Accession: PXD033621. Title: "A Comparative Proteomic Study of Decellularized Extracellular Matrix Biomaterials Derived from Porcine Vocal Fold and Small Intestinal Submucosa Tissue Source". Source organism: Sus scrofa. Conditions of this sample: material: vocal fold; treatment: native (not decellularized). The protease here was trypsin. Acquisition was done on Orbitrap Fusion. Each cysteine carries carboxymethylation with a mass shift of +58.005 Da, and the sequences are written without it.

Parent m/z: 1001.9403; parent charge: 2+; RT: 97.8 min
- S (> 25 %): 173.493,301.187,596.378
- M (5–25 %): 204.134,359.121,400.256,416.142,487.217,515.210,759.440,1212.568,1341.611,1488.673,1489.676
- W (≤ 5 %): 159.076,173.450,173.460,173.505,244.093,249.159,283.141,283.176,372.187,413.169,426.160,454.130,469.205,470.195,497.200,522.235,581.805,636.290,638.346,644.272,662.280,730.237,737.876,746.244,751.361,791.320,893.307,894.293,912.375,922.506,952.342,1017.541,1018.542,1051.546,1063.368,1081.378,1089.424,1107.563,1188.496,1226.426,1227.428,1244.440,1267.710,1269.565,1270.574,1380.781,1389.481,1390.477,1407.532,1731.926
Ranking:
- DAGDGVFECEYYPVVPGK (prob. 99%)
PTMs: only the fixed ones
Chemical formula: C90H127N19O31S
Calculated monoisotopic mass: 2001.8666 Da
Explained intensity: 65%
Bonds covered: 13 of 17
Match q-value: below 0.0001
Residues the ladder does not order: D1-G3, P13-V14, G17-K18
Marked peaks: 159.076: a2; 204.134: y2; 244.093: b3; 283.176: y3-18; 301.187: y3; 359.121: b4; 400.256: y4; 416.142: b5; 454.130: int. CEY; 487.217: a6; 497.200: b6-18; 515.210: b6; 596.378: y6; 644.272: b7-18; 662.280: b7; 759.440: y7; 791.320: b8; 922.506: y8; 952.342: b9; 1051.546: y9; 1063.368: b10-18; 1081.378: b10; 1212.568: y10; 1226.426: b11-18; 1227.428: b11-18+i; 1244.440: b11; 1341.611: y11; 1389.481: b12-18; 1390.477: b12-18+i; 1488.673: y12; 1489.676: y12+i